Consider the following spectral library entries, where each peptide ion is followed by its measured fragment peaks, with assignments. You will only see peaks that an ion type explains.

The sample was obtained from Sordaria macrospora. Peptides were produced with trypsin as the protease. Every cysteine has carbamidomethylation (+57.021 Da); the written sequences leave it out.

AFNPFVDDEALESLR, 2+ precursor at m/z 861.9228
1. [175.119, 102] = y(1)
2. [184.109, 28] = internal NP-CO
3. [191.118, 361] = a(2)
4. [212.103, 62] = internal NP
5. [217.134, 246] = internal PF-CO
6. [219.113, 296] = b(2)
7. [245.128, 292] = internal PF
8. [262.119, 101] = internal FN
9. [288.203, 17] = y(2)
10. [333.155, 126] = b(3)
11. [344.196, 94] = internal PFV
12. [359.171, 120] = internal FNP
13. [375.235, 170] = y(3)
14. [430.206, 29] = b(4)
15. [458.238, 32] = internal NPFV
16. [459.226, 91] = internal PFVD
17. [504.278, 124] = y(4)
18. [560.252, 60] = b(5)-NH3
19. [574.251, 60] = internal PFVDD
20. [617.361, 107] = y(5)
21. [659.315, 28] = b(6)-NH3
22. [688.400, 181] = y(6)
23. [695.852, 103] = y(12)(2+)
24. [817.442, 259] = y(7)
25. [932.467, 340] = y(8)
26. [1029.475, 30] = y(9)-H2O
27. [1047.493, 999] = y(9)
28. [1146.563, 601] = y(10)
29. [1293.631, 84] = y(11)
30. [1373.662, 17] = y(12)-NH3
31. [1390.679, 225] = y(12)
Confidence in the match: 99%

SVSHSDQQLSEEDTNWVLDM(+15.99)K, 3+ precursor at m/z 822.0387
1. [187.108, 71] = b(2)
2. [189.087, 45] = internal SE-CO
3. [199.072, 48] = internal SE-H2O
4. [217.081, 176] = internal SE
5. [225.098, 41] = internal SH
6. [230.150, 103] = y(2)-CH4SO
7. [294.147, 445] = y(2)
8. [328.113, 46] = internal SEE-H2O
9. [345.176, 125] = y(3)-CH4SO
10. [346.125, 81] = internal SEE
11. [409.175, 416] = y(3)
12. [411.198, 60] = b(4)
13. [426.681, 39] = b(8)-NH3(2+)
14. [458.261, 201] = y(4)-CH4SO
15. [522.258, 589] = y(4)
16. [557.330, 161] = y(5)-CH4SO
17. [613.255, 142] = b(6)
18. [621.326, 347] = y(5)
19. [723.300, 56] = b(7)-H2O
20. [741.316, 355] = b(7)
21. [743.402, 96] = y(6)-CH4SO
22. [807.409, 222] = y(6)
23. [841.372, 55] = a(8)
24. [851.363, 95] = b(8)-H2O
25. [852.357, 107] = b(8)-NH3
26. [857.448, 69] = y(7)-CH4SO
27. [869.373, 999] = b(8)
28. [921.442, 142] = y(7)
29. [954.456, 69] = a(9)
30. [964.434, 102] = b(9)-H2O
31. [982.456, 496] = b(9)
32. [1022.500, 185] = y(8)
33. [1051.485, 176] = b(10)-H2O
34. [1069.494, 100] = b(10)
35. [1137.530, 153] = y(9)
36. [1198.511, 76] = b(11)
37. [1202.559, 111] = y(10)-CH4SO
38. [1249.542, 61] = y(10)-NH3
39. [1266.548, 56] = y(10)
40. [1327.565, 42] = b(12)
41. [1331.610, 47] = y(11)-CH4SO
42. [1395.603, 49] = y(11)
43. [1482.633, 157] = y(12)
44. [1640.658, 40] = b(15)-NH3
45. [1657.663, 49] = b(15)
46. [1826.750, 70] = b(16)-NH3
Confidence in the match: 99%

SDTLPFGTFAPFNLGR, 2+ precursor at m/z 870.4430
1. [120.081, 77] = imm F
2. [175.120, 53] = y(1)
3. [187.144, 82] = internal TL-CO
4. [203.066, 247] = b(2)
5. [215.140, 37] = internal TL
6. [217.134, 411] = internal PF-CO
7. [232.141, 91] = y(2)
8. [245.129, 219] = internal PF
9. [276.119, 78] = a(3)
10. [286.104, 936] = b(3)-H2O
11. [302.149, 162] = internal PFG
12. [304.114, 999] = b(3)
13. [345.226, 56] = y(3)
14. [359.175, 46] = internal PFN
15. [389.206, 87] = a(4)
16. [399.186, 222] = b(4)-H2O
17. [403.196, 124] = internal PFGT
18. [417.199, 55] = b(4)
19. [442.242, 33] = y(4)-NH3
20. [459.269, 50] = y(4)
21. [550.270, 35] = internal PFGTF
22. [621.306, 134] = internal PFGTFA
23. [653.343, 35] = y(12)-H2O(2+)
24. [653.843, 188] = y(12)-NH3(2+)
25. [662.349, 121] = y(12)(2+)
26. [686.366, 72] = y(6)-NH3
27. [703.389, 956] = y(6)
28. [774.423, 562] = y(7)
29. [921.489, 561] = y(8)
30. [1022.547, 264] = y(9)
31. [1062.555, 81] = y(10)-NH3
32. [1079.563, 752] = y(10)
33. [1226.636, 149] = y(11)
34. [1305.688, 50] = y(12)-H2O
35. [1306.671, 213] = y(12)-NH3
36. [1323.692, 794] = y(12)
Confidence in the match: 99%

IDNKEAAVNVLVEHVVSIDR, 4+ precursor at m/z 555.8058
1. [175.119, 442] = y(1)
2. [185.164, 217] = internal VL-CO
3. [186.124, 325] = internal VN-CO
4. [201.124, 174] = a(2)
5. [209.140, 47] = internal HV-CO
6. [213.159, 181] = internal VL
7. [214.118, 328] = internal VN
8. [229.117, 157] = b(2)
9. [237.134, 55] = internal HV
10. [249.099, 45] = internal EH-H2O
11. [267.108, 112] = internal EH
12. [273.118, 34] = y(2)-NH3
13. [290.146, 38] = y(2)
14. [313.187, 40] = internal VNV
15. [327.202, 103] = internal NVL
16. [366.177, 216] = internal VEH
17. [403.229, 46] = y(3)
18. [426.269, 37] = internal VNVL
19. [443.227, 255] = internal NKEA
20. [479.259, 38] = internal LVEH
21. [490.262, 428] = y(4)
22. [589.329, 991] = y(5)
23. [600.296, 61] = b(5)
24. [671.332, 115] = b(6)
25. [688.399, 783] = y(6)
26. [724.363, 96] = b(7)-H2O
27. [742.370, 735] = b(7)
28. [825.459, 999] = y(7)
29. [841.441, 199] = b(8)
30. [954.502, 821] = y(8)
31. [1053.563, 751] = y(9)
32. [1166.644, 686] = y(10)
Confidence in the match: 99%